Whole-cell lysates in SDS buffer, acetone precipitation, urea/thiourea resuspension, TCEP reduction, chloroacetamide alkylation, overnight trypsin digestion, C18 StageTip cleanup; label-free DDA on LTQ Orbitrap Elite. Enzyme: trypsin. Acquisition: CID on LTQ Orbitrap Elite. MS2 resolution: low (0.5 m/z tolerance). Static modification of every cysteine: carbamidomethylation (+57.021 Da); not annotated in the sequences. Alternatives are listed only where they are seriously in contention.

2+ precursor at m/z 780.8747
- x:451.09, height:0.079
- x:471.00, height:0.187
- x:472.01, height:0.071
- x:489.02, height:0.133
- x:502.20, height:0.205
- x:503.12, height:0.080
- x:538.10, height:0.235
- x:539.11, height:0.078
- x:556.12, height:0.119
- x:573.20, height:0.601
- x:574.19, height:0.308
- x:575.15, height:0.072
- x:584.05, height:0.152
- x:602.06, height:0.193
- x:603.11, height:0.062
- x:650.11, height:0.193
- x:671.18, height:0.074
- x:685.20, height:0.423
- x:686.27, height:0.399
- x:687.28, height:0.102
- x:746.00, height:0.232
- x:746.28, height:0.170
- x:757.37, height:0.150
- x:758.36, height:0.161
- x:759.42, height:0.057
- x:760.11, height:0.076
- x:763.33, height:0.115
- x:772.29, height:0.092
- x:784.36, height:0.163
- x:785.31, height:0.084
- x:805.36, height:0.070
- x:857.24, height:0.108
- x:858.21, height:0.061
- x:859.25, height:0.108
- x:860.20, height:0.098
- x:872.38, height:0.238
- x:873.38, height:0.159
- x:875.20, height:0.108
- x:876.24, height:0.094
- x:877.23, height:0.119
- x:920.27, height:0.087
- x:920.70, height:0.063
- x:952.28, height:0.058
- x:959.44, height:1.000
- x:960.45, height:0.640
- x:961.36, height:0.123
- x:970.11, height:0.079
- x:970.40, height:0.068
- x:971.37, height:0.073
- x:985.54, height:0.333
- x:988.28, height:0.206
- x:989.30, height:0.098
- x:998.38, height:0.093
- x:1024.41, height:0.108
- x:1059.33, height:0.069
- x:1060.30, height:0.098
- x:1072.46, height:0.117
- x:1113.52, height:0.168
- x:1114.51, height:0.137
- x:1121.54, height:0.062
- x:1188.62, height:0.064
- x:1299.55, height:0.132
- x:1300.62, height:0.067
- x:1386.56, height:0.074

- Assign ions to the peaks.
  502.20 is y4 | 573.20 is y5 +A | 757.37 is y7 +AI | 872.38 is y8 +D | 959.44 is y9 +S | 1072.46 is y10 +I | 489.02 is b4 | 602.06 is b5 +I | 875.20 is b8 +SDA | 988.28 is b9 +I | 1059.33 is b10 +A | 1386.56 is b13 +DVL | 556.12 is y5-NH3 | 1299.55 is y12-NH3 | 471.00 is b4-H2O | 584.05 is b5-H2O | 671.18 is b6-H2O | 857.24 is b8-H2O | 970.40 is b9-H2O | 503.12 is y4 isotope | 603.11 is b5 isotope | 873.38 is y8 isotope | 960.45 is y9 isotope | 989.30 is b9 isotope | 1300.62 is y12-NH3 isotope

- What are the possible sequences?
  - EDEDISDAIADVLR (high)

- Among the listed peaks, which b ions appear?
  b4, b5, b8, b9, b10 and b13.